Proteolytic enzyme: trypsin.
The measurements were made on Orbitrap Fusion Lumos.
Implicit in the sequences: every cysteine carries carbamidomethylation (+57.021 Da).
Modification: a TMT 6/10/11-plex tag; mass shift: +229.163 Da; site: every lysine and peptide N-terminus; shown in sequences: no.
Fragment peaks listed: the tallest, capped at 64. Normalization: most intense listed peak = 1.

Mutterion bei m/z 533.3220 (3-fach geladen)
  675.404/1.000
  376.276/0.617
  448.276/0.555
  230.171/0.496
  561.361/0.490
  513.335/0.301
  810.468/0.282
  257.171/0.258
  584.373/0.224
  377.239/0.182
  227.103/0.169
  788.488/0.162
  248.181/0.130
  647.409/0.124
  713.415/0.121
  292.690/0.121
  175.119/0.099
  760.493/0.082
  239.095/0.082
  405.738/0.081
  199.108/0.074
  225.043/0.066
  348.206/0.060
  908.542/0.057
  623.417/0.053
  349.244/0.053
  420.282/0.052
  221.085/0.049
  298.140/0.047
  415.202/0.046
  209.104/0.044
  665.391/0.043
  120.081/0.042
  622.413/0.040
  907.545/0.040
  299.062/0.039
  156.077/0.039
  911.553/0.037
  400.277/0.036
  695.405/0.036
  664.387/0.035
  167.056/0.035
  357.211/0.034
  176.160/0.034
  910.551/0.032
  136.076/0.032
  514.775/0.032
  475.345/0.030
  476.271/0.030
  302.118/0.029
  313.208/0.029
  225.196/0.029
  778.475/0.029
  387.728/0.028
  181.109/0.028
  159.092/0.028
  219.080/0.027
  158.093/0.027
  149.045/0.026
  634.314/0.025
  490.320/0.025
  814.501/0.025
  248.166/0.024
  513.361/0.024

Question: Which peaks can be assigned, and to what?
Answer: y1 at 376.276, y2 at 513.335, y2++ at 257.171, y3 at 584.373, y3++ at 292.690, y4 at 713.415, y4++ at 357.211, y5 at 810.468, y5++ at 405.738, b1 at 377.239, b2 at 448.276, b3 at 561.361, b4 at 675.404, b5 at 788.488, y4-H2O at 695.405, y4-H2O++ at 348.206, a1 at 349.244, a2 at 420.282, a4 at 647.409, a5 at 760.493, int AH-CO at 181.109, int PE-CO at 199.108, int AH at 209.104, int PE at 227.103, int PEA at 298.140, Imm-F at 120.081, intact tag at 230.171

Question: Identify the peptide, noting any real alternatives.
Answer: FAINIPEAHK
Confidence: near certain

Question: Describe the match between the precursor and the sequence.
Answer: Taking 533.3204 as the calculated m/z, the error equals +3.0 ppm.